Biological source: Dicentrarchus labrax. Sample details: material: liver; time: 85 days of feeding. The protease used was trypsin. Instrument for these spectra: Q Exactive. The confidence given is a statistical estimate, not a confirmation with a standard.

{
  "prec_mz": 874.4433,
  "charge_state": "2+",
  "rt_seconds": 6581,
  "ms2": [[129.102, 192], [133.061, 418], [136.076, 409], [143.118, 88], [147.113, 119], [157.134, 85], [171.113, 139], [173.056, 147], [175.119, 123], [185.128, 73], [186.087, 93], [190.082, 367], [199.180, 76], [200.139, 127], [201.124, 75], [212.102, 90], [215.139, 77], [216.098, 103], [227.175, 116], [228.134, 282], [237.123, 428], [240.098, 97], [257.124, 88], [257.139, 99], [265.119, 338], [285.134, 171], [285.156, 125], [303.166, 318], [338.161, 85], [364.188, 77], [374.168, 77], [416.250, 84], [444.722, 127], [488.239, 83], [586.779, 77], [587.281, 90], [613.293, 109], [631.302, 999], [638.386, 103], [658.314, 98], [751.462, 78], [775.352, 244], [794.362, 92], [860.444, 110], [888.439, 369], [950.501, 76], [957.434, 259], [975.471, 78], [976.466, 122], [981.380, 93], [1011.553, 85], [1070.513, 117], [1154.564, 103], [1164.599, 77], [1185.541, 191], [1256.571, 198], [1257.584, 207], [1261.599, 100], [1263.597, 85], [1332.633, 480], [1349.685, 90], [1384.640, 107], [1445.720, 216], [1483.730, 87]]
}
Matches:
1) HFATFGNLSTNAAILGN	0.99
Modifications: none; Chemical formula: C78H118N22O24; Precursor mass error: +1.8 ppm; Order not fixed by the main ion series: H1-F2, A3-N7, T10-A12
Peak annotations: 133.061 is y1; 143.118 is int(LG-CO); 157.134 is int(AI-CO); 171.113 is int(LG); 173.056 is y2-NH3; 185.128 is int(AI); 186.087 is int(NA); 190.082 is y2; 199.180 is int(IL-CO); 200.139 is int(NL-CO); 201.124 is int(LS); 216.098 is int(TN); 227.175 is int(IL); 228.134 is int(NL); 257.124 is int(NAA); 257.139 is a2; 285.134 is b2; 285.156 is y3-H2O; 303.166 is y3; 338.161 is b3-H2O; 374.168 is int(STNA); 416.250 is y4; 444.722 is b8++; 488.239 is b9++; 586.779 is b11-H2O++; 587.281 is b11-H2O++ isotope; 631.302 is b12++; 775.352 is b7; 860.444 is y9; 888.439 is b8; 975.471 is b9; 1261.599 is b12; 1332.633 is b13; 1445.720 is b14